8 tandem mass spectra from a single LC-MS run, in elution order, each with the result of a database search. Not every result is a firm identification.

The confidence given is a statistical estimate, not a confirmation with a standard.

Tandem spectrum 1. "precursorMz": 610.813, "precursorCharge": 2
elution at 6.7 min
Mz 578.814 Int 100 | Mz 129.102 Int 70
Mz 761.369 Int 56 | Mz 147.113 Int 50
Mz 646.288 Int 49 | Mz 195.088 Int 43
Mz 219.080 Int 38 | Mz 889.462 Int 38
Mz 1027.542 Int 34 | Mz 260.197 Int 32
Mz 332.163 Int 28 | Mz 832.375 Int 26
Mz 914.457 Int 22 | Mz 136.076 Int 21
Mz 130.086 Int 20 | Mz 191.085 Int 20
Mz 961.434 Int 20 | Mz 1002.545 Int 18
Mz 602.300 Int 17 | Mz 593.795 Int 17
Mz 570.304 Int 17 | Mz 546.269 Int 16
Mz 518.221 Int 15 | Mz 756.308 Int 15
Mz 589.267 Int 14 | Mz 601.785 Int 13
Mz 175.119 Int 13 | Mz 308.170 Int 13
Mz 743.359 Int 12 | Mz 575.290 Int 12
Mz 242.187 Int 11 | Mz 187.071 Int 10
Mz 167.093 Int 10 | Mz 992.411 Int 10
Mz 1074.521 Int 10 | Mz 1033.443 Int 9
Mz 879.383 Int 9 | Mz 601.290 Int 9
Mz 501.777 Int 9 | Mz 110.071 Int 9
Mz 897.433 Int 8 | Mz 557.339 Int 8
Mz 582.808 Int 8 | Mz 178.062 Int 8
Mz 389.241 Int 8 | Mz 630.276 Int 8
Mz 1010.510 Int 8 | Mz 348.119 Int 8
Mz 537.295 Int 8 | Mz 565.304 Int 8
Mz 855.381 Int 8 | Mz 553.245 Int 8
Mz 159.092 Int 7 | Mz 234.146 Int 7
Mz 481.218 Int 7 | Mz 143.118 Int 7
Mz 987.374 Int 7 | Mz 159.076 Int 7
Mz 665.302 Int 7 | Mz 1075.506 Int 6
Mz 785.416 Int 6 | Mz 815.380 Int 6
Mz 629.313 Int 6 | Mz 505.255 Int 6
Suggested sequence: M[+15.9949]ALKN[+0.9840]QEELK
Chance of being right: 98%
Alternative assignments: n/a
What each peak is: 147.11 (y1+) | 260.20 (y2+) | 389.24 (y3+) | 761.37 (y6+) | 889.46 (y7+) | 1002.55 (y8+) | 501.78 (y8++) | 537.30 (y9++) | 219.08 (b2+) | 332.16 (b3+) | 575.29 (b5+) | 961.43 (b8+) | 481.22 (b8++) | 1074.52 (b9+) | 129.10 (y1-H2O+) | 130.09 (y1-NH3+) | 242.19 (y2-H2O+) | 629.31 (y5-NH3+) | 743.36 (y6-H2O+) | 897.43 (b8-CH4SO+) | 1010.51 (b9-CH4SO+) | 191.09 (a2+) | 578.81 (precursor-CH4SO++) | 602.30 (precursor-NH3++)

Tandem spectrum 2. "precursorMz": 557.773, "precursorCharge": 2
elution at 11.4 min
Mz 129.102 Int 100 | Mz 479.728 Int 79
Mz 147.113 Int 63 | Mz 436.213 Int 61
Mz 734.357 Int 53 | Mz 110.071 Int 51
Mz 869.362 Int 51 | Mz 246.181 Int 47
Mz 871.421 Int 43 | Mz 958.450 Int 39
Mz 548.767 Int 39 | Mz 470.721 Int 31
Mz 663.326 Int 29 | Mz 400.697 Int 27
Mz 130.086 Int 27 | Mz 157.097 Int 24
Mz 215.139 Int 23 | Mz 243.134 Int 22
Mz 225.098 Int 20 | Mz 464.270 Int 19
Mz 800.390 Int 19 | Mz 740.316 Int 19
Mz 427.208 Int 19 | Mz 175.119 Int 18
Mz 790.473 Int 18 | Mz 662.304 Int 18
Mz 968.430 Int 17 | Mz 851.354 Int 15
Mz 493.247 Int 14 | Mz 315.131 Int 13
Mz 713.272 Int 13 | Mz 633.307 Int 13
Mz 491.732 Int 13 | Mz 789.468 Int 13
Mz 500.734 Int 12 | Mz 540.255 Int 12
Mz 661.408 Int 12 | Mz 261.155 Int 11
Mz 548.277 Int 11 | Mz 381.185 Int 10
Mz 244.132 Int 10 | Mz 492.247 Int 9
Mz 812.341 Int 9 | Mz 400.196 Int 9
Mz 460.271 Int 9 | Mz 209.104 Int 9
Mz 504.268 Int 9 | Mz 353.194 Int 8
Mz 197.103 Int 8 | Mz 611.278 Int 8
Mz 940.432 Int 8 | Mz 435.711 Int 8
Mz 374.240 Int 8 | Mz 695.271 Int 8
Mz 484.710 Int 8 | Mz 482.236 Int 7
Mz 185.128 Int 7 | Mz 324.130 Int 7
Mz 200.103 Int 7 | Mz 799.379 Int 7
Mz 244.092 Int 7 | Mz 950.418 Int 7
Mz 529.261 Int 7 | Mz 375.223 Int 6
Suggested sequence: GVSHTEEEVK
Chance of being right: 99%
Alternative assignments: n/a
What each peak is: 147.11 (y1+) | 246.18 (y2+) | 375.22 (y3+) | 504.27 (y4+) | 633.31 (y5+) | 734.36 (y6+) | 871.42 (y7+) | 436.21 (y7++) | 958.45 (y8+) | 479.73 (y8++) | 529.26 (y9++) | 157.10 (b2+) | 244.13 (b3+) | 381.19 (b4+) | 482.24 (b5+) | 611.28 (b6+) | 740.32 (b7+) | 869.36 (b8+) | 968.43 (b9+) | 130.09 (y1-NH3+) | 427.21 (y7-H2O++) | 940.43 (y8-H2O+) | 470.72 (y8-H2O++) | 851.35 (b8-H2O+) | 950.42 (b9-H2O+) | 129.10 (a2+) | 353.19 (a4+) | 548.77 (precursor-H2O++) | 197.10 (int. SH-CO) | 225.10 (int. SH) | 110.07 (imm(H))

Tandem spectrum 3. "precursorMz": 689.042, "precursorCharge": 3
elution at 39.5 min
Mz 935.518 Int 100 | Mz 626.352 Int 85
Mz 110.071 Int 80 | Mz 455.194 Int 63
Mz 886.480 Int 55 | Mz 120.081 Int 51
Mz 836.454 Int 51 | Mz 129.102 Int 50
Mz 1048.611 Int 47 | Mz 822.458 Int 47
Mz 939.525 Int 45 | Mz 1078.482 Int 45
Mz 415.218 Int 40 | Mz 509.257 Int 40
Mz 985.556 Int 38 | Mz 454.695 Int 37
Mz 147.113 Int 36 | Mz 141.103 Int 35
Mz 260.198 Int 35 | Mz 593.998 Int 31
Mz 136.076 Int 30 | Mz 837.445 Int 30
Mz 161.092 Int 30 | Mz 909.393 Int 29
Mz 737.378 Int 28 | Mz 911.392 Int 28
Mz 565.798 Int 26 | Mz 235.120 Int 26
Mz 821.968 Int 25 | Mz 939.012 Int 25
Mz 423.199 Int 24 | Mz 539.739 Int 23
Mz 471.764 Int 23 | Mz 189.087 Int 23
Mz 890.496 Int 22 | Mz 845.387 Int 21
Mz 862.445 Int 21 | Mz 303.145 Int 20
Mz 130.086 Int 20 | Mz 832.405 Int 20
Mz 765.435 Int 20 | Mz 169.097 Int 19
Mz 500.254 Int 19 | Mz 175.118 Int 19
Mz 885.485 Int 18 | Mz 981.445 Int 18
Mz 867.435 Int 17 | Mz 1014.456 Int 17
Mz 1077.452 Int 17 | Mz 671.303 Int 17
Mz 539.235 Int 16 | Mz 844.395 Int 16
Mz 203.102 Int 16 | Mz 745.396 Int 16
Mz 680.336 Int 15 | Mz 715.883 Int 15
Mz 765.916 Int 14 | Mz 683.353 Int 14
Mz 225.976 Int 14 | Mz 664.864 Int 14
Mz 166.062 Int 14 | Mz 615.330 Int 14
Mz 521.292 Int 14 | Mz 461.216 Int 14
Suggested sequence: STPHLVSASHIVVFNSELK
Chance of being right: 99%
Alternative assignments: n/a
What each peak is: 147.11 (y1+) | 260.20 (y2+) | 737.38 (y6+) | 836.45 (y7+) | 935.52 (y8+) | 1048.61 (y9+) | 715.88 (y13++) | 821.97 (y15++) | 890.50 (y16++) | 594.00 (y16+++) | 939.01 (y17++) | 189.09 (b2+) | 423.20 (b4+) | 509.26 (b10++) | 565.80 (b11++) | 615.33 (b12++) | 664.86 (b13++) | 129.10 (y1-H2O+) | 130.09 (y1-NH3+) | 862.45 (b9-H2O+) | 500.25 (b10-H2O++) | 161.09 (a2+) | 683.35 (precursor-NH3+++) | 235.12 (int. PH) | 110.07 (imm(H)) | 120.08 (imm(F))

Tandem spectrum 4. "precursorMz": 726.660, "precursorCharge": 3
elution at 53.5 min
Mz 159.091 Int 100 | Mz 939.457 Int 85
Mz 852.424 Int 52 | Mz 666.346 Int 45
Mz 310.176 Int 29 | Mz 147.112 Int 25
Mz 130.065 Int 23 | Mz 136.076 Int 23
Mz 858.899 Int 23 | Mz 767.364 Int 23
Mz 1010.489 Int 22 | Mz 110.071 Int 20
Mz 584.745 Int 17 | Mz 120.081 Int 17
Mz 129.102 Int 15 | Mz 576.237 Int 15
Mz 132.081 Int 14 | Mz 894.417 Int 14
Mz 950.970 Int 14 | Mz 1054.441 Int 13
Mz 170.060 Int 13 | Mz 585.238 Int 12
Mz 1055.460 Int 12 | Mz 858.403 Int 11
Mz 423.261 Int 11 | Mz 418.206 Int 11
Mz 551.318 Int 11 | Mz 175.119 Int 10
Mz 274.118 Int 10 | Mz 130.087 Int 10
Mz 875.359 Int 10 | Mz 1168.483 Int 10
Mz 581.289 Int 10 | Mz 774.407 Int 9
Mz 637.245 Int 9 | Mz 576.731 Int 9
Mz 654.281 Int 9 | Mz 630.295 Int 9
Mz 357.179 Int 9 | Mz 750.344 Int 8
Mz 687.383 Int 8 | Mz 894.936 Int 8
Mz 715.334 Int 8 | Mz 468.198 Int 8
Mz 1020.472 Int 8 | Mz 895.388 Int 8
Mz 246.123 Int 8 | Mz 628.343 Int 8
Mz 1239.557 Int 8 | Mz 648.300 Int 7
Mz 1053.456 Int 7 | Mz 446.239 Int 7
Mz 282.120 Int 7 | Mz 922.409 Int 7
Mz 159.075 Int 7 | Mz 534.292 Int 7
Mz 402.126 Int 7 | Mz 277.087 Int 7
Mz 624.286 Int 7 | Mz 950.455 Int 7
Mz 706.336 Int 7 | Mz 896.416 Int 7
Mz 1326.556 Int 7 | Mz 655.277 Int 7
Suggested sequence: WSGHWLGDN[+0.9840]NASWDQLYK
Chance of being right: 60%
Alternative assignments: WSGHWLGDNN[+0.9840]ASWDQLYK (prob. 35%)
These differ only in where the modification sits.
What each peak is, taking the likeliest candidate: 147.11 (y1+) | 310.18 (y2+) | 423.26 (y3+) | 551.32 (y4+) | 666.35 (y5+) | 852.42 (y6+) | 939.46 (y7+) | 1010.49 (y8+) | 1239.56 (y10+) | 274.12 (b2+) | 468.20 (b4+) | 654.28 (b5+) | 767.36 (b6+) | 1054.44 (b9+) | 1168.48 (b10+) | 584.75 (b10++) | 1326.56 (b12+) | 129.10 (y1-H2O+) | 130.09 (y1-NH3+) | 534.29 (y4-NH3+) | 418.21 (y6-NH3++) | 576.24 (b10-NH3++) | 246.12 (a2+) | 159.08 (int. AS) | 282.12 (int. SGH) | 357.18 (int. DQL) | 402.13 (int. GDN[+0.9840]N) | 110.07 (imm(H)) | 136.08 (imm(Y)) | 159.09 (imm(W))

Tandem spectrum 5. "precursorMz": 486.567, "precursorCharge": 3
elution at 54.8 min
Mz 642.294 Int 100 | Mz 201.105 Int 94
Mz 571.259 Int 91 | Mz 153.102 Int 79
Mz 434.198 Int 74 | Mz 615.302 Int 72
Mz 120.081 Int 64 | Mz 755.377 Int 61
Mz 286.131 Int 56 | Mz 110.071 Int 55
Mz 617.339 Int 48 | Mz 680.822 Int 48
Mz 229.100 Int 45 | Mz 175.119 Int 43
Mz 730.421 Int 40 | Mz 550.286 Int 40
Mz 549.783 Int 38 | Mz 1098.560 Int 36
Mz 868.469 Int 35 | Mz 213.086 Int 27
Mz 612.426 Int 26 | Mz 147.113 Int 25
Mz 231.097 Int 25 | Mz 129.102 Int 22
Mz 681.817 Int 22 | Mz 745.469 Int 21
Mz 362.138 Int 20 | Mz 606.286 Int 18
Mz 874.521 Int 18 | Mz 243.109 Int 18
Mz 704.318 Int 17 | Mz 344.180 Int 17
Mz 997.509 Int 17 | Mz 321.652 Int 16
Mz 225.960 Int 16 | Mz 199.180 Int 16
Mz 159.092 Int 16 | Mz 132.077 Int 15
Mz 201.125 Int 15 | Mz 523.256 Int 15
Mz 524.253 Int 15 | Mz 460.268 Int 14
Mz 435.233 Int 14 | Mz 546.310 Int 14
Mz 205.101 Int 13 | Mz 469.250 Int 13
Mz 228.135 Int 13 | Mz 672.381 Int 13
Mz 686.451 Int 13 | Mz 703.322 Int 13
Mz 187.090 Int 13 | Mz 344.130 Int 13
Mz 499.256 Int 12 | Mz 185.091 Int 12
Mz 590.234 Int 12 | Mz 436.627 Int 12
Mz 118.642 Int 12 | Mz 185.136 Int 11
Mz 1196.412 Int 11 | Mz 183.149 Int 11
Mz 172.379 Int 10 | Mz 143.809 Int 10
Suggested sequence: PMMTELLAHGSDR
Chance of being right: 99%
Alternative assignments: n/a
What each peak is: 175.12 (y1+) | 434.20 (y4+) | 571.26 (y5+) | 286.13 (y5++) | 642.29 (y6+) | 321.65 (y6++) | 755.38 (y7+) | 868.47 (y8+) | 997.51 (y9+) | 499.26 (y9++) | 1098.56 (y10+) | 549.78 (y10++) | 615.30 (y11++) | 680.82 (y12++) | 229.10 (b2+) | 590.23 (b5+) | 703.32 (b6+) | 606.29 (y11-H2O++) | 201.11 (a2+) | 213.09 (int. TE-H2O) | 231.10 (int. TE) | 344.13 (int. MTE-H2O) | 344.18 (int. TEL) | 362.14 (int. MTE) | 110.07 (imm(H)) | 550.29 (y10++ M+1)

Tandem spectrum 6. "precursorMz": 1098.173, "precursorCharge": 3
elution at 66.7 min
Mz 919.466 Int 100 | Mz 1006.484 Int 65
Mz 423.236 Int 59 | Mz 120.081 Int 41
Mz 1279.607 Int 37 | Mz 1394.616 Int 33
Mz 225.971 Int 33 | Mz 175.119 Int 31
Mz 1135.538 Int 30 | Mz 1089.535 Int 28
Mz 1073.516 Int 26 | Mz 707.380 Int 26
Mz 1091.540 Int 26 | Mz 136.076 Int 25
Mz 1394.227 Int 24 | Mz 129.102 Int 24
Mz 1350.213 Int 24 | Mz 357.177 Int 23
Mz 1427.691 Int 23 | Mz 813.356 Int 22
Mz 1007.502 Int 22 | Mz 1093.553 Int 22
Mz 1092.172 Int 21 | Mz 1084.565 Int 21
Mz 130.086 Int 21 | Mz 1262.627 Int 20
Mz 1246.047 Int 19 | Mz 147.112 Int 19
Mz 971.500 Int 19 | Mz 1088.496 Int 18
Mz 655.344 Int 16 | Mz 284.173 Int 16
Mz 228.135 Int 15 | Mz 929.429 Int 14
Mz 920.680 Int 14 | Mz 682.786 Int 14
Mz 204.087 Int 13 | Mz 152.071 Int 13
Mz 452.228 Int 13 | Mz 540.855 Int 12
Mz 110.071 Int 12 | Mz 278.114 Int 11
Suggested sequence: GALDLGGASTQISFVSDNYDGSESPDNAVTFR as its M+2 isotope
Chance of being right: 50%
Alternative assignments: GALDLGGASTQISFVSDN[+0.9840]YDGSESPDNAVTFR as its M+1 isotope (prob. 35%)
The 1 Da shift has two readings: isotope or deamidation.
What each peak is, taking the likeliest candidate: 175.12 (y1+) | 423.24 (y3+) | 707.38 (y6+) | 919.47 (y8+) | 1006.48 (y9+) | 1135.54 (y10+) | 1279.61 (y12+) | 1394.62 (y13+) | 357.18 (b4+) | 655.34 (b8+) | 1084.57 (b12+) | 228.14 (int. LGG) | 278.11 (int. NY) | 120.08 (imm(F)) | 136.08 (imm(Y))

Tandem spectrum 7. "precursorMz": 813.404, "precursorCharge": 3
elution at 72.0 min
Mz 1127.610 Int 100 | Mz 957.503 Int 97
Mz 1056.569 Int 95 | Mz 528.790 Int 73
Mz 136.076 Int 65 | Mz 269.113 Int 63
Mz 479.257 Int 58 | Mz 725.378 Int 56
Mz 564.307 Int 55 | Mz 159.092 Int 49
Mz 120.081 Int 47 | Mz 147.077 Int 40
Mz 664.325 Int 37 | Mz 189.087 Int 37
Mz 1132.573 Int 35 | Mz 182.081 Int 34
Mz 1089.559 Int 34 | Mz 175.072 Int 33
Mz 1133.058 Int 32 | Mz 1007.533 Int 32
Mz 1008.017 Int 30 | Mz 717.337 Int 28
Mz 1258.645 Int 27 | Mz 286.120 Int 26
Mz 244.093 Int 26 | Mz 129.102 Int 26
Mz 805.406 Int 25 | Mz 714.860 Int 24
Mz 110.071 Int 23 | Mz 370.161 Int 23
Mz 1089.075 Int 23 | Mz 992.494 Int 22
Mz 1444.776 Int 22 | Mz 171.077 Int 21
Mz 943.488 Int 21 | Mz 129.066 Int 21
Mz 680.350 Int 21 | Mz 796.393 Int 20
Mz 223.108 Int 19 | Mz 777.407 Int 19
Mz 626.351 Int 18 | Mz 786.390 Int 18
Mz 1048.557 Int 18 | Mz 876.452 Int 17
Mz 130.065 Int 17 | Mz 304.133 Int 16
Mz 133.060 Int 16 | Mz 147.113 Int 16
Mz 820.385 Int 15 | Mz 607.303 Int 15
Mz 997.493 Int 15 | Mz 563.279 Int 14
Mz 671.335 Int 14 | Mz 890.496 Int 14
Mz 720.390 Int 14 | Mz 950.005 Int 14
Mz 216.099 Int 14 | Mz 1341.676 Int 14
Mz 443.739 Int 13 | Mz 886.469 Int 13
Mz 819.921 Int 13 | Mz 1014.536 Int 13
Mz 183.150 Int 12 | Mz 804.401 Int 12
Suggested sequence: SSSYDFLH[+57.0215]PWLGTGLLTSTGNK
Chance of being right: 60%
Alternative assignments: n/a
What each peak is: 147.11 (y1+) | 607.30 (y6+) | 720.39 (y7+) | 890.50 (y9+) | 1048.56 (y11+) | 1444.78 (y14+) | 819.92 (y15++) | 950.01 (y17++) | 1007.53 (y18++) | 1089.08 (y19++) | 1132.57 (y20++) | 175.07 (b2+) | 129.10 (y1-H2O+) | 244.09 (b3-H2O+) | 147.08 (a2+) | 216.10 (int. GTG) | 110.07 (imm(H)) | 120.08 (imm(F)) | 136.08 (imm(Y)) | 159.09 (imm(W))

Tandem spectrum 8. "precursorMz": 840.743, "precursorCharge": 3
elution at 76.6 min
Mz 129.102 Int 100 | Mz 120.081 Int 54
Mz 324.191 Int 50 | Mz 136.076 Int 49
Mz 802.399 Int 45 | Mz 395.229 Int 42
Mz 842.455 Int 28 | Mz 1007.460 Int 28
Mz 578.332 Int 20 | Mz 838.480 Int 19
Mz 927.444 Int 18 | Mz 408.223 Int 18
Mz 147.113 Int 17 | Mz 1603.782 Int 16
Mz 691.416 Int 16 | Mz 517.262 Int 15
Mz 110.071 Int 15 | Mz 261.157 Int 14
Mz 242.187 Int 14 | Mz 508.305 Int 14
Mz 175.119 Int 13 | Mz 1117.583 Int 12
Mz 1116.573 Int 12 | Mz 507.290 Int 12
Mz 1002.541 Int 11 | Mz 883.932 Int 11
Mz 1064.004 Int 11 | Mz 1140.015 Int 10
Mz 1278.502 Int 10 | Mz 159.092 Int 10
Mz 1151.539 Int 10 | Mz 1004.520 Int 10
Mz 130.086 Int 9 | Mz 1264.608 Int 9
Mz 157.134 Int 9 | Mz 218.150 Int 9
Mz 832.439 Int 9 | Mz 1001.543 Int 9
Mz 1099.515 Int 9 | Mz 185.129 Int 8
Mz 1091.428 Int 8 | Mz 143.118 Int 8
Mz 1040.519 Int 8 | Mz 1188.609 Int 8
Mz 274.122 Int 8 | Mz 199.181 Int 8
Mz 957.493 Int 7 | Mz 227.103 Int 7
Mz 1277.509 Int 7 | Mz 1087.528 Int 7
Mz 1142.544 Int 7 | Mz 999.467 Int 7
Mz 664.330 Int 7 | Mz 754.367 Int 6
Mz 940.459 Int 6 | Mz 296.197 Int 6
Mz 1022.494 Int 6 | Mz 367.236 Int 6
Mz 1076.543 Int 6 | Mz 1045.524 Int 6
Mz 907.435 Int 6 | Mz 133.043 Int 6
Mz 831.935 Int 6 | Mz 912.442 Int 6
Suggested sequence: IKPPM[+15.9949]C[+57.0215]ITMEDADYFLAVFNK as its M+1 isotope
Chance of being right: 90%
Alternative assignments: n/a
What each peak is: 147.11 (y1+) | 261.16 (y2+) | 408.22 (y3+) | 507.29 (y4+) | 578.33 (y5+) | 691.42 (y6+) | 838.48 (y7+) | 1001.54 (y8+) | 1116.57 (y9+) | 242.19 (b2+) | 957.49 (b8+) | 129.10 (y1-H2O+) | 130.09 (y1-NH3+) | 940.46 (b8-NH3+) | 120.08 (imm(F)) | 133.04 (imm(C(cam))) | 136.08 (imm(Y)) | 1002.54 (y8+ M+1) | 1117.58 (y9+ M+1)

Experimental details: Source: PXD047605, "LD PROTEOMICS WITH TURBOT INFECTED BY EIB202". Sample: Scophthalmus maximus. Protease: trypsin. Acquisition details: instrument Q Exactive HF, fragmentation HCD.